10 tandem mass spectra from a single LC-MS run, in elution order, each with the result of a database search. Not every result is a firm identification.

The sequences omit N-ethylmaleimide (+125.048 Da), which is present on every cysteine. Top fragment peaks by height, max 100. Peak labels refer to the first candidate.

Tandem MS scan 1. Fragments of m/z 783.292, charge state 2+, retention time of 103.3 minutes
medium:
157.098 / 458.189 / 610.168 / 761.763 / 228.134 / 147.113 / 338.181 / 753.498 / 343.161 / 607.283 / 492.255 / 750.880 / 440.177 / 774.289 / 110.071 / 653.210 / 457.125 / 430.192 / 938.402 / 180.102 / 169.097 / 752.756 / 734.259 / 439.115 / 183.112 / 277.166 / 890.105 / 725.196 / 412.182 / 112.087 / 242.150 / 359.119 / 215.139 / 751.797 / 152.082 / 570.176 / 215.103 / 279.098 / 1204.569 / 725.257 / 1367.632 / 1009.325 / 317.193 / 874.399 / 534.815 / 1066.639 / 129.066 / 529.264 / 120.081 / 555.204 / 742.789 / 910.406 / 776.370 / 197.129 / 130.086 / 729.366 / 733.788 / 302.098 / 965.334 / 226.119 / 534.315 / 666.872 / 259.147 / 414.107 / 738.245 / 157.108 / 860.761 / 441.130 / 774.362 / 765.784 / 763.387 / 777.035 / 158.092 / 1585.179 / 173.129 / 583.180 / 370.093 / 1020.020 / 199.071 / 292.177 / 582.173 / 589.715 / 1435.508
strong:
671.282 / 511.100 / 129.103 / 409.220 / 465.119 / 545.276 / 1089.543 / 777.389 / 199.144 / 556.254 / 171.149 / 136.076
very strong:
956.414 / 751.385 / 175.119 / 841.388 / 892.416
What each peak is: 112.087 imm(R-NH3) | 129.103 a2 | 136.076 imm(Y) | 157.098 b2 | 157.108 y1-H2O | 158.092 y1-NH3 | 175.119 y1 | 228.134 b3 | 338.181 y2 | 343.161 b4 | 409.220 y3 | 492.255 y4-CH4SO | 511.100 b5 | 556.254 y4 | 582.173 a6 | 607.283 y5-CH4SO | 610.168 b6 | 671.282 y5 | 725.196 b7 | 774.289 precursor-H2O++ | 777.389 y7-CH4SO | 841.388 y7 | 892.416 y8-CH4SO | 938.402 y8-H2O | 956.414 y8
Peptide: VGADDVDGIDM[Oxidation]AYR + an iron(III) ion in place of three protons (+52.911 Da) (site open)
How sure: 90%

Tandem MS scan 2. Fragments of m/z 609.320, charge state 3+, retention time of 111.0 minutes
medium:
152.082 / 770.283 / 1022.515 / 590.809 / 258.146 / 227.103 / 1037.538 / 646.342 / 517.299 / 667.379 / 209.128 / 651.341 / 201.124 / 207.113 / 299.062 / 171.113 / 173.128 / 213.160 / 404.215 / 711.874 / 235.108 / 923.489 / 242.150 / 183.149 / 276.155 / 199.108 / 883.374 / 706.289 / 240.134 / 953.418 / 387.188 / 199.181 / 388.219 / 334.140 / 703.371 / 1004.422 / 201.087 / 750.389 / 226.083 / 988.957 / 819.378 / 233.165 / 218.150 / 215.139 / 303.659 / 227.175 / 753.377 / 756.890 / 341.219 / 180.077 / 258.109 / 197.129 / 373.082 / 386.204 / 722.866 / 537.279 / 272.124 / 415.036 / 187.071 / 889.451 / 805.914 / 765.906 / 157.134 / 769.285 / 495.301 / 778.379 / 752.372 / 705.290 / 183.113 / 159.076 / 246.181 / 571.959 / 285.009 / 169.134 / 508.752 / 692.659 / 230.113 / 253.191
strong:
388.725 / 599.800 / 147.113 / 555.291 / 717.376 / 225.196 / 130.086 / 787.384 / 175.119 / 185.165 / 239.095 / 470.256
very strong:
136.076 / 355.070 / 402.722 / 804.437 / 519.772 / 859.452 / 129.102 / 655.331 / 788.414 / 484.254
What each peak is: 129.102 y1-H2O | 130.086 y1-NH3 | 136.076 imm(Y) | 147.113 y1 | 201.087 internal AE | 207.113 internal YA-CO | 225.196 a2 | 230.113 internal QE-CO | 235.108 internal YA | 242.150 internal IQ | 253.191 b2 | 258.109 internal QE | 258.146 y2-H2O | 272.124 internal AAE | 276.155 y2 | 386.204 y3-H2O | 387.188 y3-NH3 | 402.722 b6++ | 404.215 y3 | 484.254 b7++ | 517.299 y4 | 519.772 b8++ | 555.291 b9++ | 590.809 b10++ | 646.342 y5 | 655.331 b11++ | 667.379 b5 | 711.874 b12++ | 717.376 y6 | 722.866 y12++ | 778.379 y13-H2O++ | 787.384 y13++ | 788.414 y7 | 804.437 b6 | 859.452 y8 | 1022.515 y9
Peptide: [Delta:H(2)C(2)]-LLEREHYAAAEIQEK
How sure: 85%
Mods: an acetaldehyde adduct on the N-terminus
Theoretical neutral mass: 1824.9370 Da
Matched intensity: 57%
Backbone bonds with an ion: 12 of 14
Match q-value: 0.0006
Source protein: Spectrin alpha chain (alpha-Spec, P13395)
Stretches of unproven order: L1-L2, R4-E5

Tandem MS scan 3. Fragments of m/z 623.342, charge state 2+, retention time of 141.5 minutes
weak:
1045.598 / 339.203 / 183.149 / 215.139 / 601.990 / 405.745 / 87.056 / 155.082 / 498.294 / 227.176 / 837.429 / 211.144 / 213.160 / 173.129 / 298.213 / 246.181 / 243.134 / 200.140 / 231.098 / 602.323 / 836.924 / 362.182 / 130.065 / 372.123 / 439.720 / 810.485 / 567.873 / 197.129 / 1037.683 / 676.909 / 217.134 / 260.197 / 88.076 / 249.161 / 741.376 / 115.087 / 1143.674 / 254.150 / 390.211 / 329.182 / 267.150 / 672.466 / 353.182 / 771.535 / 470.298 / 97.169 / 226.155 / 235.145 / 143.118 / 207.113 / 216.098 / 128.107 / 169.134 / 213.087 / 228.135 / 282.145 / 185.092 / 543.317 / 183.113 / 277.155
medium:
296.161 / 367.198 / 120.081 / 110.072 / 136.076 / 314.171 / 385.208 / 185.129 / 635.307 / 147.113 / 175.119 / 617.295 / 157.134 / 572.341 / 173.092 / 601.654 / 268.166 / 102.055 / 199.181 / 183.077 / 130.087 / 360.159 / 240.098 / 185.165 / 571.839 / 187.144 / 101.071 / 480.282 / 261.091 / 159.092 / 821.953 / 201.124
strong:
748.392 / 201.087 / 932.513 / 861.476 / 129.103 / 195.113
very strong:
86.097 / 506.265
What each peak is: 86.097 imm(L/I) | 102.055 a1 | 129.103 y1-H2O | 130.087 y1-NH3 | 147.113 y1 | 157.134 internal AI-CO | 173.092 a2 | 183.077 b2-H2O | 185.129 internal AI | 199.181 internal LL-CO | 201.087 b2 | 215.139 internal LE-CO | 227.176 internal LL | 243.134 internal LE | 246.181 y2 | 261.091 internal PM[Dioxidation] | 296.161 b3-H2O | 298.213 internal IAL | 314.171 b3 | 360.159 internal PM[Dioxidation]V | 367.198 b4-H2O | 385.208 b4 | 470.298 a5 | 480.282 b5-H2O | 498.294 b5 | 506.265 y4 | 617.295 y5-H2O | 635.307 y5 | 748.392 y6 | 861.476 y7 | 932.513 y8 | 1045.598 y9
Peptide: EAIALLEPM[Dioxidation]VK
How sure: 90%
Mods: dioxidation on M9
Theoretical neutral mass: 1244.6686 Da
Matched intensity: 63%
Backbone bonds with an ion: 8 of 10
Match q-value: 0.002
Source protein: 26S proteasome non-ATPase regulatory subunit 1 (Rpn2, Q9V3P6)
Stretches of unproven order: E1-A2, P8-M9

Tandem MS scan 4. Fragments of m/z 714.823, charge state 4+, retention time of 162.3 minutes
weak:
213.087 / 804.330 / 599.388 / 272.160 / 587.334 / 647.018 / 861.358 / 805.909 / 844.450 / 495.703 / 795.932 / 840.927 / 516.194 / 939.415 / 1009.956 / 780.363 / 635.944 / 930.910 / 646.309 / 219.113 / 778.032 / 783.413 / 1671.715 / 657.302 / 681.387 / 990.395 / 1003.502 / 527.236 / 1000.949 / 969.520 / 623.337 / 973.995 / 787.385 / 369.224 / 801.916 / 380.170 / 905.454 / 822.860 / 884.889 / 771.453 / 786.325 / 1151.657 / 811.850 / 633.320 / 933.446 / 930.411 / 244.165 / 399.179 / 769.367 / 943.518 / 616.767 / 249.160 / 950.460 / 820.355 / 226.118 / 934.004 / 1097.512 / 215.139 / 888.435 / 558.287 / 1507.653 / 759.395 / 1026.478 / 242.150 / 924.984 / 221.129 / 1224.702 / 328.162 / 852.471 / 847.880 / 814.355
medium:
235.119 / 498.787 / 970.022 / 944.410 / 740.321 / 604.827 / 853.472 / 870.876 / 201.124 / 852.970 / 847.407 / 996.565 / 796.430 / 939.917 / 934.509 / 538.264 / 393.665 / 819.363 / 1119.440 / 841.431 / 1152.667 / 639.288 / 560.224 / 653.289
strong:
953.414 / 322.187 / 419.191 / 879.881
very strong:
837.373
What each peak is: 219.113 y3++ | 235.119 b2 | 322.187 y2 | 380.170 b3-H2O | 393.665 b7-H2O++ | 399.179 internal HNF | 419.191 y7++ | 495.703 b9++ | 516.194 internal PSDTD | 527.236 internal FQHN | 538.264 y4 | 560.224 b10++ | 616.767 b11++ | 635.944 b16+++ | 639.288 b6-H2O | 653.289 y5 | 657.302 b6 | 740.321 y6 | 786.325 b7-H2O | 804.330 b7 | 819.363 y7-H2O | 820.355 y7-NH3 | 822.860 b14++ | 837.373 y7 | 861.358 b8 | 870.876 b15-H2O++ | 879.881 b15++ | 933.446 y15++ | 944.410 b16-H2O++ | 950.460 y8 | 953.414 b16++ | 990.395 b9 | 1000.949 b17-H2O++ | 1009.956 b17++ | 1026.478 y17++ | 1119.440 b10 | 1507.653 b13
Peptide: HPYASTM[Oxidation]GEELFQHNFIPSDTDFR with an M+1 precursor
How sure: 99%
Mods: oxidation on M7
Theoretical neutral mass: 2854.2657 Da
Matched intensity: 57%
Backbone bonds with an ion: 17 of 23
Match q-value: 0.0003
Stretches of unproven order: H1-P2, Y3-T6, F12-Q13, F23-R24

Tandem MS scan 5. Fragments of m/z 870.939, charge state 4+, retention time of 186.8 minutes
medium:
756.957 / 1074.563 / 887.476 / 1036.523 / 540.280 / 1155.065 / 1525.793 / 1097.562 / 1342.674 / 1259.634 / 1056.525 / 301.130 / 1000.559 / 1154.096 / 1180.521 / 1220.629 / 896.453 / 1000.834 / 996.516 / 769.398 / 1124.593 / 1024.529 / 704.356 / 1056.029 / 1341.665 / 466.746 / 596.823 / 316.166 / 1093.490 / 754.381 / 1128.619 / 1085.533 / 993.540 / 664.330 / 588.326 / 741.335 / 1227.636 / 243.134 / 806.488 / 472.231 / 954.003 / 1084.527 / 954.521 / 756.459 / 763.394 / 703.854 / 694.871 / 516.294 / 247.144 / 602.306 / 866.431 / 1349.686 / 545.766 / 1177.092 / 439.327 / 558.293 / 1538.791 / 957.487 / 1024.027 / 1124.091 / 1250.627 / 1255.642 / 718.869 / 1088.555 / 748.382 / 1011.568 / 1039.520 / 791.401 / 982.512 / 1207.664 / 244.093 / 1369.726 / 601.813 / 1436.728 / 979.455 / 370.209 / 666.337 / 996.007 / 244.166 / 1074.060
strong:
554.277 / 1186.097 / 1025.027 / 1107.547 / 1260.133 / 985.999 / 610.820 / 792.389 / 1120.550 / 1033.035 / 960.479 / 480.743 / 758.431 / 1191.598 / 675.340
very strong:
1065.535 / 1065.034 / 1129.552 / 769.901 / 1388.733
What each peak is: 243.134 internal LE | 244.093 internal DQ | 301.130 internal NW | 316.166 internal PAF | 472.231 b8-NH3++ | 480.743 b8++ | 545.766 b9-NH3++ | 554.277 b9++ | 558.293 internal PAFLE | 588.326 y4 | 601.813 b10-H2O++ | 602.306 b10-NH3++ | 610.820 b10++ | 664.330 b5 | 666.337 b11-H2O++ | 675.340 b11++ | 694.871 y11++ | 703.854 b12++ | 704.356 b12++ isotope | 754.381 b13++ | 758.431 y6 | 763.394 y12++ | 792.389 b6 | 887.476 y7 | 954.003 y16-CH4SO++ | 957.487 y15++ | 960.479 b8 | 985.999 y16++ | 1000.559 y8 | 1033.035 y18-CH4SO++ | 1036.523 y17++ | 1056.029 y18-H2O++ | 1056.525 y18-NH3++ | 1065.034 y18++ | 1065.535 y18++ isotope | 1097.562 y19-CH4SO++ | 1107.547 b9 | 1120.550 y19-H2O++ | 1128.619 y9 | 1129.552 y19++ | 1154.096 y20-CH4SO++ | 1177.092 y20-H2O++ | 1186.097 y20++ | 1220.629 b10 | 1227.636 y21-CH4SO++ | 1250.627 y21-H2O++ | 1259.634 y21++ | 1260.133 y21++ isotope | 1349.686 b11 | 1388.733 y11 | 1525.793 y12
Peptide: KKYEDQPAFLEGTGM[Oxidation]QLHPYQIEGINWLR with an M+3 precursor
How sure: 99%
Mods: oxidation on M15
Theoretical neutral mass: 3476.7187 Da
Matched intensity: 66%
Backbone bonds with an ion: 16 of 28
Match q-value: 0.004
Stretches of unproven order: K1-D5, P7-A8, M15-L17, P19-Y20, G24-I25, N26-R29

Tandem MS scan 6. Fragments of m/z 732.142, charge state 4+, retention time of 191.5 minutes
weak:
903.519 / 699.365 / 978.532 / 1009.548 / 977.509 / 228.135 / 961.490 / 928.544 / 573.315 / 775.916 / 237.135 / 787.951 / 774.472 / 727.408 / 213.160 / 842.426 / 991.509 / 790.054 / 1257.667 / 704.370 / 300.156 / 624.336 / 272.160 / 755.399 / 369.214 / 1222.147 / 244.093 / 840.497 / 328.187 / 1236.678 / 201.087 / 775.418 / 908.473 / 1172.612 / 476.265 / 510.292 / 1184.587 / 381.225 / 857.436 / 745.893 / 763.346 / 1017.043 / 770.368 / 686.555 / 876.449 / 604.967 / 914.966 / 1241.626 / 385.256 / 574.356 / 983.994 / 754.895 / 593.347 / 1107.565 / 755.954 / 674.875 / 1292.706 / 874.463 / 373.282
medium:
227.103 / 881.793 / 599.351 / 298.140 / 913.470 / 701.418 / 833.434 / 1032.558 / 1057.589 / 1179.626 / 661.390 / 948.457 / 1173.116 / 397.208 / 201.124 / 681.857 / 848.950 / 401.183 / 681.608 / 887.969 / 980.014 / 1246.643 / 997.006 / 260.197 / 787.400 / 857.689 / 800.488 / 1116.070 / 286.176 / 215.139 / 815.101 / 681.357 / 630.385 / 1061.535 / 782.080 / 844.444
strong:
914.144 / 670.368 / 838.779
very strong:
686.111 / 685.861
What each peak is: 260.197 y2 | 298.140 internal PEA | 300.156 internal EAV | 373.282 y3 | 397.208 internal PEAV | 510.292 internal PEAVL | 593.347 y10++ | 624.336 internal PEAVLN | 630.385 y5 | 674.875 y11++ | 685.861 y23++++ | 686.111 y23++++ isotope | 701.418 y6 | 775.418 y13++ | 775.916 y13++ isotope | 782.080 y19+++ | 800.488 y7 | 815.101 y20+++ | 838.779 y21+++ | 848.950 y14++ | 881.793 y22+++ | 913.470 y15++ | 914.144 y23+++ | 928.544 y8 | 977.509 y16++ | 1057.589 y9 | 1107.565 y18-NH3++ | 1116.070 y18++ | 1172.612 y19++ | 1173.116 y19++ isotope | 1222.147 y20++ | 1257.667 y21++
Peptide: AIPEAVLNYKEFSNYKEQVAEQLIK with an M+1 precursor
How sure: 99%
Mods: none
Theoretical neutral mass: 2923.5331 Da
Matched intensity: 54%
Backbone bonds with an ion: 19 of 24
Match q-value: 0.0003
Stretches of unproven order: A1-I2, N8-Y9, S13-N14, E21-Q22, I24-K25

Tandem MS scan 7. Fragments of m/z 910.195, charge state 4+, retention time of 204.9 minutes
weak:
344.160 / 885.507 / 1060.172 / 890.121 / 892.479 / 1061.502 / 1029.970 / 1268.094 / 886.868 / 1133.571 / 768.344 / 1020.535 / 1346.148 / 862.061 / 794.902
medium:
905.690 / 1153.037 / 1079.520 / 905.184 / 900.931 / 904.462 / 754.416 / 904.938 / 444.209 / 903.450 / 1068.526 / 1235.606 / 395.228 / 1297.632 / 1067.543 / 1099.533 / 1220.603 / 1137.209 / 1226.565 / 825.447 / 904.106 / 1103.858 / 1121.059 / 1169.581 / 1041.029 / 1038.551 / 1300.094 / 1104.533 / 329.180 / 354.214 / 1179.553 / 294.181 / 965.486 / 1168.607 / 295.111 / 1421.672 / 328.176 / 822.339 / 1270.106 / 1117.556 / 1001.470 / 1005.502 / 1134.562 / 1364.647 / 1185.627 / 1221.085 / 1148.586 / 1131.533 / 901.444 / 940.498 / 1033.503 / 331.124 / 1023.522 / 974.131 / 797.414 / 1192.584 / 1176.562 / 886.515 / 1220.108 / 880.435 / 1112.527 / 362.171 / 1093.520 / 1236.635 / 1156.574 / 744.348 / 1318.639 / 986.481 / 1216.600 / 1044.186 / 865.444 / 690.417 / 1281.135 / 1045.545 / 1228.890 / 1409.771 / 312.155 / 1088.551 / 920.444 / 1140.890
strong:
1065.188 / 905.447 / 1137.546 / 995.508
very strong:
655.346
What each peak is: 294.181 y2 | 295.111 internal FM[Oxidation] | 312.155 b3-NH3 | 328.176 y5++ | 329.180 b3 | 331.124 internal NTD | 344.160 internal PYT-H2O | 354.214 internal PQK | 362.171 internal PYT | 395.228 y3 | 444.209 b4 | 655.346 y5 | 754.416 y6 | 794.902 y14++ | 797.414 b7 | 825.447 y7 | 892.479 b8-H2O | 905.447 precursor-H2O++++ | 905.690 precursor-NH3++++ | 965.486 y17++ | 1020.535 b9-H2O | 1038.551 b9 | 1065.188 y26+++ | 1067.543 y10 | 1079.520 y18++ | 1137.209 y28+++ | 1137.546 y28+++ isotope | 1153.037 y19++ | 1168.607 y11 | 1185.627 b10 | 1226.565 y20++ | 1268.094 y21-CH4SO++ | 1297.632 y12 | 1300.094 y21++
Peptide: LNTDPQKLQFFM[Oxidation]CINNYKETAGNAVPYTFK with an M+1 precursor
How sure: 99%
Mods: oxidation on M12
Theoretical neutral mass: 3635.7429 Da
Matched intensity: 49%
Backbone bonds with an ion: 18 of 29
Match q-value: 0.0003
Source protein: Ubiquitin carboxyl-terminal hydrolase 7 (Usp7, Q9VYQ8)
Stretches of unproven order: L1-N2, P5-K7, L8-Q9, I14-N16, Y17-K18, A21-N23, P26-Y27, F29-K30

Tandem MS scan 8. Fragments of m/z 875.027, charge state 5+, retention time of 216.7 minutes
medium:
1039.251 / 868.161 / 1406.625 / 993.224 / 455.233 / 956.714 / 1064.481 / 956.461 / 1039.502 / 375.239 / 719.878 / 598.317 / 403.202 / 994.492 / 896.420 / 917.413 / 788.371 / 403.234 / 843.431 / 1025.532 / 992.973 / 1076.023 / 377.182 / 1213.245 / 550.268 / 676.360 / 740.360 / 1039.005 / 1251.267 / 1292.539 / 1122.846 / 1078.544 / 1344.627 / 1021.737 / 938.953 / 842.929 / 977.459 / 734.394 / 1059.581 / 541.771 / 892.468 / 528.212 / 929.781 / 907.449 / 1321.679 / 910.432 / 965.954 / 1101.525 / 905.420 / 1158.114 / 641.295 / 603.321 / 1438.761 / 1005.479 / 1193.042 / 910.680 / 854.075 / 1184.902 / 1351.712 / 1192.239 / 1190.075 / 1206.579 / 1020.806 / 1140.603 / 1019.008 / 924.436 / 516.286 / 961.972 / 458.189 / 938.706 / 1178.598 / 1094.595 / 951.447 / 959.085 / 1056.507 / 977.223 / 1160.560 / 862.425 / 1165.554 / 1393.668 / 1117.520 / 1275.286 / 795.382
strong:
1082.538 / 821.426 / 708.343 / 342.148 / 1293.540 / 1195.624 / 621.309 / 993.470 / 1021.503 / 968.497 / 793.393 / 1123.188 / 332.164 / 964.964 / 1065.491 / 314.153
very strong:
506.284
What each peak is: 375.239 a4 | 403.202 internal MAIS | 403.234 b4 | 506.284 y4 | 541.771 y9++ | 598.317 y10++ | 621.309 y5 | 676.360 y12++ | 708.343 y6 | 719.878 y13++ | 793.393 y14++ | 821.426 y7 | 842.929 y15++ | 843.431 y15++ isotope | 896.420 b24+++ | 907.449 y16++ | 964.964 y17++ | 968.497 y8 | 1021.503 y18++ | 1064.481 b19-H2O++ | 1082.538 y9 | 1165.554 b21++ | 1178.598 y10-NH3 | 1195.624 y10 | 1351.712 y12 | 1393.668 b25++
Peptide: FAALMAISAIGEGCHKQM[Dioxidation]EAILDEVM[Oxidation]SGVLNFLSDPHPR
How sure: 15%
Other candidates: FAALM[Dioxidation]AISAIGEGCHKQMEAILDEVM[Oxidation]SGVLNFLSDPHPR - 15%
The doubt is over which residue is modified.

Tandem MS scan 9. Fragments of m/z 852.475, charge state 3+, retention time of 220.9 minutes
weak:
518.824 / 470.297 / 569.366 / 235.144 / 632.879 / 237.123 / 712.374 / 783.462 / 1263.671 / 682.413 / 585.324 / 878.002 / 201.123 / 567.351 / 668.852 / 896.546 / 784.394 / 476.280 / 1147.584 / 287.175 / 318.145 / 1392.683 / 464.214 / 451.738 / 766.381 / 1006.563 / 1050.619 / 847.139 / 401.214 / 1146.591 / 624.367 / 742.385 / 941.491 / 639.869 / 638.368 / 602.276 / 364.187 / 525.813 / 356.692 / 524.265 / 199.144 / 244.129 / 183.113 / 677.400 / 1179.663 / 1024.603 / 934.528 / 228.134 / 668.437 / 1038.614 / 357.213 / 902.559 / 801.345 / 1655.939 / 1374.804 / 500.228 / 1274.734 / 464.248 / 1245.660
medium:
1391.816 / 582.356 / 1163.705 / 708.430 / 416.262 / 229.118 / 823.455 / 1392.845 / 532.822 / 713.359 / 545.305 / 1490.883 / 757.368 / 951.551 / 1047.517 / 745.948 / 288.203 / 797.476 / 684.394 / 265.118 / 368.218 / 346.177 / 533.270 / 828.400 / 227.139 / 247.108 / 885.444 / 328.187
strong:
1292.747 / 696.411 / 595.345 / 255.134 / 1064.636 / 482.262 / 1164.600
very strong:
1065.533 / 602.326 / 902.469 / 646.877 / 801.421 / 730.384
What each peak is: 199.144 internal VV | 201.123 internal DI-CO | 227.139 a2 | 228.134 internal IN | 229.118 internal DI | 237.123 b2-H2O | 244.129 internal DK | 247.108 internal YT-H2O | 255.134 b2 | 265.118 internal YT | 288.203 y2 | 328.187 internal VEV | 346.177 internal VYT-H2O | 356.692 y6-H2O++ | 357.213 internal LDK | 364.187 internal VYT | 368.218 b3 | 401.214 y7++ | 416.262 y3 | 451.738 y8++ | 464.214 internal YTAQ | 464.248 b4-H2O | 470.297 internal LLDK | 476.280 b8++ | 482.262 b4 | 524.265 y9-H2O++ | 532.822 b9++ | 533.270 y9++ | 545.305 y4 | 567.351 a5 | 582.356 b10++ | 595.345 b5 | 602.326 y5 | 638.368 b11-NH3++ | 646.877 b11++ | 696.411 b12++ | 708.430 b6 | 712.374 y6-H2O | 713.359 y6-NH3 | 730.384 y6 | 745.948 b13++ | 784.394 y7-NH3 | 801.421 y7 | 823.455 b7 | 878.002 b15++ | 885.444 y8-NH3 | 902.469 y8 | 934.528 b8-NH3 | 951.551 b8 | 1047.517 y9-H2O | 1064.636 b9 | 1065.533 y9 | 1146.591 y10-H2O | 1147.584 y10-NH3 | 1163.705 b10 | 1164.600 y10 | 1245.660 y11-H2O | 1263.671 y11 | 1274.734 b11-H2O | 1292.747 b11 | 1391.816 b12 | 1490.883 b13
Peptide: [Delta:H(2)C(2)]-LDINLLDKIVEVVYTAQGEQLR
How sure: 75%

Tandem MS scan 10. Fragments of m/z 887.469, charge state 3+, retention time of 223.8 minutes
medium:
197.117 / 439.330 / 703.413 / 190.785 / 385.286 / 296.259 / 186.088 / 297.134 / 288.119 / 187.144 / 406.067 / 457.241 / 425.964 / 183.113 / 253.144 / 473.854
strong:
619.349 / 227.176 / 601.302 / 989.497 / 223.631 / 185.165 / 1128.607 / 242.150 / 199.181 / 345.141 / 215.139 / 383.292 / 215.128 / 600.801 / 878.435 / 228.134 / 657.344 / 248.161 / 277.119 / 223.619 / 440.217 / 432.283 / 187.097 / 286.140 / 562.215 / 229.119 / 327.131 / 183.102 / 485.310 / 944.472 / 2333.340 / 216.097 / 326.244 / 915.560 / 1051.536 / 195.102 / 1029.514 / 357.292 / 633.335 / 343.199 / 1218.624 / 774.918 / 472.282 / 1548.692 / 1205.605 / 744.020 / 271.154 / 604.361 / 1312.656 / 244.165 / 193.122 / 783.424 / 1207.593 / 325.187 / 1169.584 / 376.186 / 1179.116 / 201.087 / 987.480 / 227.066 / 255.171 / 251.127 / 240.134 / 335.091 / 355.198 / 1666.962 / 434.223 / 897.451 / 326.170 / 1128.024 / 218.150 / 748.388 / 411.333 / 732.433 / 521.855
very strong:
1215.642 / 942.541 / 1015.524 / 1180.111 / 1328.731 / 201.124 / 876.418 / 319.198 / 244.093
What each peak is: 216.097 a2 | 227.066 b2-NH3 | 244.093 b2 | 248.161 y2 | 319.198 y3 | 325.187 internal QTI-H2O | 327.131 b3-H2O | 343.199 internal QTI | 345.141 b3 | 432.283 y4 | 440.217 b4-H2O | 876.418 b8 | 989.497 b9 | 1015.524 y8 | 1128.607 y9 | 1215.642 y10 | 1328.731 y11
Peptide: DQTIM[Oxidation]SAILQ[Deamidated]TLLSICNQLIATK
How sure: 45%
Other candidates: DQTIM[Oxidation]SAILQTLLSICNQLIATK with an M+1 precursor - 40%
The extra dalton could be deamidation or an isotope peak.
Source protein: C11.1, isoform A (c11.1, Q9W350)

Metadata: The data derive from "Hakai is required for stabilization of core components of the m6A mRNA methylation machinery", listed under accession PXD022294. Material from Drosophila melanogaster was analysed. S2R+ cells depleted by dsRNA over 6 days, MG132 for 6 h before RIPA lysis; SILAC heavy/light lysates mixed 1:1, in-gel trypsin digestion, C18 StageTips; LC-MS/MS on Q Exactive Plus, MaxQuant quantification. Recorded for this sample: strain: S2R+; material: cells; genotype: control knockdown (lacZ dsRNA). Digestion was done with trypsin. Fragmentation: HCD; instrument: Q Exactive Plus.